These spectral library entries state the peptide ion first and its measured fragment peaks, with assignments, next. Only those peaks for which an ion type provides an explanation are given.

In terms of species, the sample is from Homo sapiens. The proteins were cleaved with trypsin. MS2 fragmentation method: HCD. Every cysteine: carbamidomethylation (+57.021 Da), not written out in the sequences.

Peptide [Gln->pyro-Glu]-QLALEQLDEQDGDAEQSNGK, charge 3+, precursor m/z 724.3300
129.10/1000 = y1-18
130.09/121 = y1-17
147.11/291 = y1
197.13/303 = a2
204.13/349 = y2
225.12/98 = b2
244.09/137 = internal-GDA
268.17/404 = a3
296.16/288 = b3
318.18/111 = y3
371.19/117 = internal-LEQ
381.25/366 = a4
405.21/441 = y4
409.25/444 = b4
516.24/260 = y5-17
533.27/343 = y5
538.29/355 = b5
662.31/264 = y6
666.35/82 = b6
733.35/391 = y7
848.37/96 = y8
905.40/365 = y9
1020.42/233 = y10
Confidence: confident